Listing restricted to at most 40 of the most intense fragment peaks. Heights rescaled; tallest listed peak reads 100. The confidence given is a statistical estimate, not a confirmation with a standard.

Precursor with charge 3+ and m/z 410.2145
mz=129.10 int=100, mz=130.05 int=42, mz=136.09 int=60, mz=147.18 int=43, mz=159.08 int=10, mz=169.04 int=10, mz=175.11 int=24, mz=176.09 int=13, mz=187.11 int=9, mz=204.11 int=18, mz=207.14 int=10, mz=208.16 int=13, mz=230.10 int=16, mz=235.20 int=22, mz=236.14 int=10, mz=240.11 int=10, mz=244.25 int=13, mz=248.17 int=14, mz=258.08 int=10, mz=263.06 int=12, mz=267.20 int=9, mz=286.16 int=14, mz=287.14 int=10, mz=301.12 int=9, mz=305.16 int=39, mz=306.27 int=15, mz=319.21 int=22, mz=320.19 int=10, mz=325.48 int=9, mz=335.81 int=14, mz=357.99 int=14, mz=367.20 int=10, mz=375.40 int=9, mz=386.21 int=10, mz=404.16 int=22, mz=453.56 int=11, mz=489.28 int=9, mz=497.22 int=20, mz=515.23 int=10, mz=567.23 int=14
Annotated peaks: y1 (147.18), y2 (248.17), y3 (305.16), y5 (567.23), b2 (230.10), b5 (515.23), b5 2+ (258.08), y1-H2O (129.10), y4-H2O (386.21), b5-H2O (497.22), imm(Y) (136.09)
Best match: TKEGVM[+15.9949]YVGTK
Chance of being right: 99%
Alternative assignments: none close
Modified residues: oxidation on M6 | Molecular formula: C53H89N13O18S | Calculated monoisotopic mass: 1227.6169 Da | Precursor mass error: +3.9 ppm | Intensity explained: 45% | From protein: Gamma-synuclein (Sncg, Q63544) | Residues: 33-43 | Organism: Rattus norvegicus | Order taken from the database: T1-K2, E3-V5, Y7-V8

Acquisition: The sample analysed here came from Rattus norvegicus. Sample conditions: strain: Sprague Dawley; material: ventral tegmental area tissue; extract: RIPA lysate, SDS-PAGE in-gel trypsin digest. The mass spectrometer used for acquisition was Orbitrap Fusion Lumos. Fragment masses are of low resolution, good to about 0.5 m/z.